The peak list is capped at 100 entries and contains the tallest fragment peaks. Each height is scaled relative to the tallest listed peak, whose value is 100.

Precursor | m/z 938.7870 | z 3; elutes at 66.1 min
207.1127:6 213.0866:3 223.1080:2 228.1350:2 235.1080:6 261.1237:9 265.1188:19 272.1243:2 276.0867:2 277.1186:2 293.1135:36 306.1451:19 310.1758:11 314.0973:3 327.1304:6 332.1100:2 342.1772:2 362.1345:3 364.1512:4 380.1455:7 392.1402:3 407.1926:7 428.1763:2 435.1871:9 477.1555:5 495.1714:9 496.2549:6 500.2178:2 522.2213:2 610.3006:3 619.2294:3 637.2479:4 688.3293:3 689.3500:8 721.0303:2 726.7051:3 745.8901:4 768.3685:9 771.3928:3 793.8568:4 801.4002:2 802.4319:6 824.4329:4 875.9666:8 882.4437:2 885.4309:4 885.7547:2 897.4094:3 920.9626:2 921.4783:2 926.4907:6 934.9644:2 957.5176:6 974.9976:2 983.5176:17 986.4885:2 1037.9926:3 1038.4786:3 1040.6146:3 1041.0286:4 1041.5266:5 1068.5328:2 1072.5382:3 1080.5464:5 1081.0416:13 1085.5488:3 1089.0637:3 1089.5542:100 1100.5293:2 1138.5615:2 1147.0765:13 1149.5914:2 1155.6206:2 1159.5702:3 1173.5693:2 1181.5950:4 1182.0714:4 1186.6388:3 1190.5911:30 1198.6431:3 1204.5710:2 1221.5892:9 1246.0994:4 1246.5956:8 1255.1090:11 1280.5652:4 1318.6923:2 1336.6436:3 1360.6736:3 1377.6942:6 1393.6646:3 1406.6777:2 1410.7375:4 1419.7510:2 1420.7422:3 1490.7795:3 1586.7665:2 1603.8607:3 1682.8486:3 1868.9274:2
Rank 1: AAYESDPDNTFLIRPNLQ[Deamidated]GTNWYK (prob. 95%)
Molecular formula: C127H184N32O41
Monoisotopic mass: 2813.3297 Da
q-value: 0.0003
Precursor neutral mass: 2813.339 Da
Residues whose order the peaks leave open: P15-L17, G19-T20, Y23-K24
What each peak is:
207.11 → internal AY-CO
213.09 → internal DP
228.14 → internal NL
235.11 → internal AY
265.12 → internal YE-CO
293.11 → internal YE
306.15 → b3
310.18 → y2
314.10 → internal ESD-H2O
327.13 → internal PDN
332.11 → internal ESD
362.13 → internal YES-H2O
364.15 → internal AYE
380.15 → internal YES
407.19 → a4
428.18 → internal PDNT
435.19 → b4
495.17 → internal YESD
496.25 → y3
522.22 → b5
610.30 → y4
619.23 → b6-H2O
637.25 → b6
688.33 → internal PDNTFL
689.35 → y11^2+
745.89 → y12^2+
768.37 → y6
802.43 → y13^2+
875.97 → y14^2+
897.41 → y7
926.49 → y15^2+
975.00 → y16-NH3^2+
983.52 → y16^2+
1041.03 → y17^2+
1041.53 → y17^2+ isotope
1080.55 → y18-H2O^2+
1081.04 → y18-NH3^2+
1089.55 → y18^2+
1138.56 → y19-NH3^2+
1147.08 → y19^2+
1181.60 → y20-H2O^2+
1182.07 → y20-NH3^2+
1190.59 → y20^2+
1204.57 → y10-NH3
1221.59 → y10
1246.10 → y21-H2O^2+
1246.60 → y21-NH3^2+
1255.11 → y21^2+
1336.64 → y22^2+
1360.67 → y11-NH3
1377.69 → y11
1490.78 → y12
1603.86 → y13

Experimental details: The sample was obtained from Maribacter sp. MAR_2009_72. Sample details: strain: MAR_2009_72 (DSM 29384); material: cells; medium: HaHa_100V with 0.3 g/L casamino acids; treatment: galactose; dose: 2 g/L; time: harvest at OD600 0.25. The digesting enzyme was trypsin. The mass spectrometer used was Q Exactive HF, with HCD as the fragmentation method.